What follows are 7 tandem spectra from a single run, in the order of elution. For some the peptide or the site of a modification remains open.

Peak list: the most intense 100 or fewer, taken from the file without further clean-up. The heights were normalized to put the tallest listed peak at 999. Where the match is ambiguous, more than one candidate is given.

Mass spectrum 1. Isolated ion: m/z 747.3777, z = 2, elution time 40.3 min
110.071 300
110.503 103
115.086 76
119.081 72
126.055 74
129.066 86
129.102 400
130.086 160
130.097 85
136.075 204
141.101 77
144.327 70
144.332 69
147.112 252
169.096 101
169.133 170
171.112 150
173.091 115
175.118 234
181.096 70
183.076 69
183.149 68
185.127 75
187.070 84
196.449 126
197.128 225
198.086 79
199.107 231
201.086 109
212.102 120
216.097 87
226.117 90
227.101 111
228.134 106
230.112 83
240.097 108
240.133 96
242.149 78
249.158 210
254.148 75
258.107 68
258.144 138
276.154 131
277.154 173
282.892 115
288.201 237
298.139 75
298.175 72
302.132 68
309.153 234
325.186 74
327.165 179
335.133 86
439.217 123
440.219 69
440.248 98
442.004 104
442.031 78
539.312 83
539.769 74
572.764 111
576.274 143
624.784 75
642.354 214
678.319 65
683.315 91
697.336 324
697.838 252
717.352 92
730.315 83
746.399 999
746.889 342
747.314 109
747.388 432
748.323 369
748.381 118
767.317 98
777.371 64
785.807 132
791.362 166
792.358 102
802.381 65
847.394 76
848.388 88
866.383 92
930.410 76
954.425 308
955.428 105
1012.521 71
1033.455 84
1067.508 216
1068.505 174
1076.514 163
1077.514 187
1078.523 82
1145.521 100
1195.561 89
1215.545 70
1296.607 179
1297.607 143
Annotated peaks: y1 +K = 147.112; y2 +E = 276.154; y3 +Y = 439.217; y4 +H = 576.274; y6 +NT = 791.362; y7 +Y = 954.425; y8 +L = 1067.508; y9 +Q = 1195.561; y10 +T = 1296.607; y11^2 +P = 697.336; b2 +VP = 197.128; b3 +T = 298.175; b5 +QL = 539.312; y1-H2O = 129.102; y1-NH3 = 130.086; y2-H2O = 258.144; a2 = 169.133; internal PTQ-H2O = 309.153; internal PTQ = 327.165; internal PTQL = 440.248; internal PTQLYN = 717.352; immonium H = 110.071; immonium Y = 136.075; y3 M+1 = 440.219; y11^2 M+1 = 697.838; y6 M+1 = 792.358; y7 M+1 = 955.428; y8 M+1 = 1068.505; y10 M+1 = 1297.607
Call: VPTQLYNTHYEK isolated at M+1 99%

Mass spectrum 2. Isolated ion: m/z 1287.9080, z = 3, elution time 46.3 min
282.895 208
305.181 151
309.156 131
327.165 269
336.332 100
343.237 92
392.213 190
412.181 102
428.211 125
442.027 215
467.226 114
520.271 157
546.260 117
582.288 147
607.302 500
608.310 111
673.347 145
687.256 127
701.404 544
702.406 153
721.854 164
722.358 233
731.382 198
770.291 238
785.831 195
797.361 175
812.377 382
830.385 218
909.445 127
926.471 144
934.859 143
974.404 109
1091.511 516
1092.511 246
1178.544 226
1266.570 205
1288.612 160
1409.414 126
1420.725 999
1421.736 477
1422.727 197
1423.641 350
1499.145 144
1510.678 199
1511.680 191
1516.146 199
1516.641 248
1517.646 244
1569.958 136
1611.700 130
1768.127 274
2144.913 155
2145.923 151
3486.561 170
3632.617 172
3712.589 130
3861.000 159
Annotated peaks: y3 +SAK = 305.181; y4 +S = 392.213; y5 +Q = 520.271; y6 +S = 607.302; y10 = 1091.511; y10^2 = 546.260; y11 +S = 1178.544; y14 +GTS = 1423.641; y15 +S = 1510.678; y22 = 2144.913; y32^2 = 1516.146; b8 = 830.385; y16-H2O^2 = 797.361; b8-H2O = 812.377; internal PTQ-H2O = 309.156; internal PTQ = 327.165; internal PTQT = 428.211; y6 M+1 = 608.310; y10 M+1 = 1092.511; y15 M+1 = 1511.680; y32^2 M+1 = 1516.641; y22 M+1 = 2145.923
Call: TEPTQTTAPSDSGGGETVGSTSNSTSGTSSPC(cam)NISQSSAK isolated at M+1 90%

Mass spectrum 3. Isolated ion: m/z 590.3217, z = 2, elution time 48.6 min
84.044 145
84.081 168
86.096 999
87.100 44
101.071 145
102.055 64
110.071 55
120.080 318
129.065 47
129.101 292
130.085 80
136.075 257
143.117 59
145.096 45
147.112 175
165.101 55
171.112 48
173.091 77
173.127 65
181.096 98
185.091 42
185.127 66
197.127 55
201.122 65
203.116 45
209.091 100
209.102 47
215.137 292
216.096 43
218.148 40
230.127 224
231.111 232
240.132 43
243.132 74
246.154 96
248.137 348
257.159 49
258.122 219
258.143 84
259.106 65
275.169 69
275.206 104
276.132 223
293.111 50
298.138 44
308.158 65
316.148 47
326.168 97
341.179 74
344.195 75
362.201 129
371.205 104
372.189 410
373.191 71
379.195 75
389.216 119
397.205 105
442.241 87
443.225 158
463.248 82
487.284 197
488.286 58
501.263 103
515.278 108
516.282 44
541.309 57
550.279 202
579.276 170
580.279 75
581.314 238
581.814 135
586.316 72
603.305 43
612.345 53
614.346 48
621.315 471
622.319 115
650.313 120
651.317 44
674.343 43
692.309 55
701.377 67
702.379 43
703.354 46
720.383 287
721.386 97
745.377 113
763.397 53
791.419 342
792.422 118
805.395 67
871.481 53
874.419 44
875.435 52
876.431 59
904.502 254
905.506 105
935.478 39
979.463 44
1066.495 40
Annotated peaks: y1 +K = 147.112; y2 +Q = 275.169; y3 +S = 362.201; y4 +T = 463.248; y5 +S = 550.279; y6 +A = 621.315; y7 +V = 720.383; y8 +A = 791.419; y9 +L = 904.502; b2 +QF = 276.132; b3 +L = 389.216; y1-H2O = 129.101; y1-NH3 = 130.085; y2-H2O = 257.159; y2-NH3 = 258.143; y6-H2O = 603.305; y7-NH3 = 703.354; b2-H2O = 258.122; b2-NH3 = 259.106; b3-H2O = 371.205; b3-NH3 = 372.189; b4-H2O = 442.241; b4-NH3 = 443.225; b5-H2O = 541.309; b6-H2O = 612.345; a1 = 101.071; a2 = 248.137; p-H2O^2 = 581.314; internal AV-CO = 143.117; internal AV = 171.112; internal LA = 185.127; internal SQ = 216.096; immonium Q-NH3 = 84.044; immonium K-NH3 = 84.081; immonium L/I = 86.096; immonium F = 120.080; immonium L/I M+1 = 87.100; b3-NH3 M+1 = 373.191; p-H2O^2 M+1 = 581.814; y6 M+1 = 622.319; y7 M+1 = 721.386; y8 M+1 = 792.422; y9 M+1 = 905.506
Call: QFLAVASTSQK 99%

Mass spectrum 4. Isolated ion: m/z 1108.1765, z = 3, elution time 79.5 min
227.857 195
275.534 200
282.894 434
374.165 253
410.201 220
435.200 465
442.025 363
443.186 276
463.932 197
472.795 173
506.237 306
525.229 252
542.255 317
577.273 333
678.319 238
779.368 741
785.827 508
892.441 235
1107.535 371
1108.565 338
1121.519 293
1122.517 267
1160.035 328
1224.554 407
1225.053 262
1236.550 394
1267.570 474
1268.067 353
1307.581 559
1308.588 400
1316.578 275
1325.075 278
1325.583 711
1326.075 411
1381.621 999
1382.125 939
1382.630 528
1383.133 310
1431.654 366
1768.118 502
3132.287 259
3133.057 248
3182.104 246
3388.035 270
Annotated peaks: y3 +C(cam)QK = 435.200; y4 +A = 506.237; y5 +A = 577.273; y6 +T = 678.319; y7 +T = 779.368; y10 +DNI = 1121.519; y11 +D = 1236.550; y12 +A = 1307.581; y23^2 = 1160.035; y26^2 +SGA = 1267.570; y27^2 +D = 1325.075; y28^2 +L = 1381.621; b4 = 374.165; y27-NH3^2 = 1316.578; b5-H2O = 443.186; b6-H2O = 542.255; y10 M+1 = 1122.517; y26^2 M+1 = 1268.067; y12 M+1 = 1308.588; y27^2 M+1 = 1325.583; y27^2 M+2 = 1326.075; y28^2 M+1 = 1382.125; y28^2 M+2 = 1382.630; y28^2 M+3 = 1383.133
Call: TSANSVLDSGATSAHSGAVDSVADDNITTAAC(cam)QK isolated at M+1 90%

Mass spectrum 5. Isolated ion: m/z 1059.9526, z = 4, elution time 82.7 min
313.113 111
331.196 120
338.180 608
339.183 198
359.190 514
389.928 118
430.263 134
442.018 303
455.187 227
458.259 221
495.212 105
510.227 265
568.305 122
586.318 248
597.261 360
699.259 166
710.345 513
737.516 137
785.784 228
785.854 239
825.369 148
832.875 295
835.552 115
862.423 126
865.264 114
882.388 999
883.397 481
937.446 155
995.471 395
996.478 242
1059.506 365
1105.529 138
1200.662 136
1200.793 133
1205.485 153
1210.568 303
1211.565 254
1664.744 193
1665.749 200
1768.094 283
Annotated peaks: y2 +YR = 338.180; y4 +GD = 510.227; y5 +S = 597.261; y6 +L = 710.345; y7 +D = 825.369; y8 +G = 882.388; y9 +L = 995.471; y11 +SQ = 1210.568; y15 = 1664.744; y15^2 = 832.875; b4 = 359.190; b5 +V = 458.259; b6 +Q = 586.318; y10-H2O = 1105.529; b6-H2O = 568.305; a4 = 331.196; a5 = 430.263; internal PNNE = 455.187; y2 M+1 = 339.183; y8 M+1 = 883.397; y9 M+1 = 996.478; y11 M+1 = 1211.565; y15 M+1 = 1665.749
Call: STGIVQPGGENEDEDAHSDDTNSNTPNNESQLGDLSGDYR isolated at M+2 75%; alternatively anything else 25%

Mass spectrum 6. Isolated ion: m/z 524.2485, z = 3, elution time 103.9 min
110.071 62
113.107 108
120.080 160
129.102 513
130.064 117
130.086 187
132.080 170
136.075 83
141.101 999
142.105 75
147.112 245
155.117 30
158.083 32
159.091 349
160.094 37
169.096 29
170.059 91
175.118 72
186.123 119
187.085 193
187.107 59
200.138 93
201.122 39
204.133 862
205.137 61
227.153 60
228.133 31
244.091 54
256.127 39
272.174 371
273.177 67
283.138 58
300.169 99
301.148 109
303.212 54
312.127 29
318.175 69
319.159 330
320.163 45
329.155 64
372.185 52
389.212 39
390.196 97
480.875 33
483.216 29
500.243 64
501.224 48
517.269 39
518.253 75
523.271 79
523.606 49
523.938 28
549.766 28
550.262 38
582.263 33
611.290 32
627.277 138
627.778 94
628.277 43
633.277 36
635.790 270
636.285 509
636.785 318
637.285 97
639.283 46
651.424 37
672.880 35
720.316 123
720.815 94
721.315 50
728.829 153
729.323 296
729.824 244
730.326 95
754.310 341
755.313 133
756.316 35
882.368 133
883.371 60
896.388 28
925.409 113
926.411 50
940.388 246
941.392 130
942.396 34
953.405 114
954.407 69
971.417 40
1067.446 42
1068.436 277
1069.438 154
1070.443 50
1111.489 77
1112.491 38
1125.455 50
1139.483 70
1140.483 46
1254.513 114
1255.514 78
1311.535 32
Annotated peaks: y1 +K = 147.112; y2 +G = 204.133; y3 +N(deam) = 319.159; y4 +A = 390.196; y5 +Q = 518.253; y6 +D = 633.277; y9^2 +RYF = 550.262; y11^2 +GD = 636.285; y12^2 +W = 729.323; b2 +LW = 300.169; y1-H2O = 129.102; y1-NH3 = 130.086; y2-H2O = 186.123; y2-NH3 = 187.107; y3-H2O = 301.148; y4-H2O = 372.185; y4-NH3^2 = 187.085; y5-NH3 = 501.224; y11-H2O^2 = 627.277; y12-H2O^2 = 720.316; b5-NH3 = 611.290; b9-H2O^2 = 582.263; a2 = 272.174; internal DQ = 244.091; internal GDR = 329.155; immonium F = 120.080; immonium Y = 136.075; immonium W = 159.091; immonium W M+1 = 160.094; y2 M+1 = 205.137; a2 M+1 = 273.177; y3 M+1 = 320.163; y11-H2O^2 M+1 = 627.778; y11-H2O^2 M+2 = 628.277; y11^2 M+1 = 636.785; y11^2 M+2 = 637.285; y12-H2O^2 M+1 = 720.815; y12-H2O^2 M+2 = 721.315; y12^2 M+1 = 729.824; y12^2 M+2 = 730.326
Call: LWGDRYFDQAN(deam)GK 99%

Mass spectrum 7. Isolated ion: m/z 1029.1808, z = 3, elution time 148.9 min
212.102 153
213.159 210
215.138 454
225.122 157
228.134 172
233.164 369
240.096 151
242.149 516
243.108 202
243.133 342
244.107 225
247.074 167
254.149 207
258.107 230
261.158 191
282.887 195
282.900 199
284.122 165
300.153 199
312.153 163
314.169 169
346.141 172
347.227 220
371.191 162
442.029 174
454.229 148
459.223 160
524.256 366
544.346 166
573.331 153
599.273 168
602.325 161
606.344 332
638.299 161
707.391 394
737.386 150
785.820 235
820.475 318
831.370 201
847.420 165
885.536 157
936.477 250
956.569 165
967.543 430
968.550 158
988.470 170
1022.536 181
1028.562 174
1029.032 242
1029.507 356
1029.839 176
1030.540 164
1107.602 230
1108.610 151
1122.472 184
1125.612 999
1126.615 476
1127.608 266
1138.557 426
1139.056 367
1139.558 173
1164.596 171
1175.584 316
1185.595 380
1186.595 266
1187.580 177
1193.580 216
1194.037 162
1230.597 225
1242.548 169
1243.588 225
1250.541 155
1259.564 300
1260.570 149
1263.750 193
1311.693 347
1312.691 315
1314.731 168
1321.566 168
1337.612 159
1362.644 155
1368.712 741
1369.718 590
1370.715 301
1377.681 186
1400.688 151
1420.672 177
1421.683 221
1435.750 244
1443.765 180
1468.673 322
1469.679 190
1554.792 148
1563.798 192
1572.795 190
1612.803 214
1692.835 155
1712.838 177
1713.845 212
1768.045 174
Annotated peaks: y3 +SLK = 347.227; y6 +SAT = 606.344; y7 +T = 707.391; y8 +L = 820.475; y9 +F = 967.543; y11 +GT = 1125.612; y12 +W = 1311.693; y13 +G = 1368.712; y14 +W = 1554.792; b3 +GQG = 243.108; b6 +LEN = 599.273; b8 +TM = 831.370; b13 = 1259.564; y11-H2O = 1107.602; b13-NH3 = 1242.548; internal GLE = 300.153; y9 M+1 = 968.550; y11-H2O M+1 = 1108.610; y11 M+1 = 1126.615; b13 M+1 = 1260.570; y12 M+1 = 1312.691; y13 M+1 = 1369.718; y13 M+2 = 1370.715
Call: GQGLENTMGQSGVITGWGWGTFLTSATSLK isolated at M+1 90%

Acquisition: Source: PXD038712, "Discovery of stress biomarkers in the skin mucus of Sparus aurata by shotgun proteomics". Derived from Sparus aurata. The peptides come from proteins digested with trypsin. Source instrument: Q Exactive.